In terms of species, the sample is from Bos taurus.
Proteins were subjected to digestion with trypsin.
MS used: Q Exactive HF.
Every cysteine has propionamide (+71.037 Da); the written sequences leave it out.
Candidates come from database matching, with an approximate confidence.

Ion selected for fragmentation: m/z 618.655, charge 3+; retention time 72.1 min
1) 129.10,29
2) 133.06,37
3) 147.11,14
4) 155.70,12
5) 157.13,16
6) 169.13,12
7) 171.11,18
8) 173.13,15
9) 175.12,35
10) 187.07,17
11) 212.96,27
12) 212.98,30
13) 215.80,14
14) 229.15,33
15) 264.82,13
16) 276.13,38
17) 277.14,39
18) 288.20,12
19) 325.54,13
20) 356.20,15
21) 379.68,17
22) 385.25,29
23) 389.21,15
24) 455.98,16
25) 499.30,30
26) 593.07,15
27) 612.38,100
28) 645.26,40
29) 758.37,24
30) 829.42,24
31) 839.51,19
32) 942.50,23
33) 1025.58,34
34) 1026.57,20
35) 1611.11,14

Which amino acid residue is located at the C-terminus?
Residue: arginine (R).

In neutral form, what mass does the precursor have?
Take the m/z, subtract 1.00728, multiply what remains by 3, and you get 1852.943 Da.

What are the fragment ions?
175.12 → y_1 +R
288.20 → y_2 +L
385.25 → y_3 +P
499.30 → y_4 +N
612.38 → y_5 +L
839.51 → y_7 +NI
1025.58 → y_9 +GE
645.26 → b_6

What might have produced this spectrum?
CDAAVNLAGENILNPLR
Estimated confidence: secure, 99%